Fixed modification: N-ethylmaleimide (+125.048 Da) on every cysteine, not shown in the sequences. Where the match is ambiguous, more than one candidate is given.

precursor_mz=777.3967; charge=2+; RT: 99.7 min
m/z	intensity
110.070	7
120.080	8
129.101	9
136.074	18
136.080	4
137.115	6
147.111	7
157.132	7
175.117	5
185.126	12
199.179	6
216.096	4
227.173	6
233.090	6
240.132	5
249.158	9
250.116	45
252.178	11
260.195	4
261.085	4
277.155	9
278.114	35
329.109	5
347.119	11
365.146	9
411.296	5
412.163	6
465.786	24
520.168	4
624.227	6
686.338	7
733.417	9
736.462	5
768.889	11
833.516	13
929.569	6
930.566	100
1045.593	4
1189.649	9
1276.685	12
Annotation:
m/z 136.074: Y immonium
m/z 185.126: y1
m/z 199.179: LI-CO internal
m/z 227.173: LI internal
m/z 250.116: a2
m/z 261.085: b2-NH3
m/z 278.114: b2
m/z 347.119: SGSD internal
m/z 365.146: b3
m/z 411.296: y3
m/z 465.786: y8++
m/z 624.227: b6
m/z 736.462: y6
m/z 768.889: prec-NH3++
m/z 833.516: y7
m/z 930.566: y8
m/z 1045.593: y9
m/z 1189.649: y11
m/z 1276.685: y12
Putative peptide: NYSGSDPPPIDLIR[+10.0083]
Confidence in the match: near certain, 99%
Also possible: nothing close
Modified residues: a heavy SILAC label on R14 | Molecular formula: C62[13C]6H106N14[15N]4O23 | Theoretical neutral mass: 1552.7761 Da | Share of listed intensity explained: 71% | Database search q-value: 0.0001 | Source protein: Negative elongation factor D (TH1, Q24134) | Protein's organism: Drosophila melanogaster | Observed mass: 1552.779 Da

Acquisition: In terms of species, the sample is from Drosophila melanogaster. Experimental condition: strain: S2R+; material: cells; silac mix: Hakai knockdown (heavy) vs lacZ control knockdown (light), forward. Protease: trypsin. MS instrument: Q Exactive Plus | fragmentation: HCD.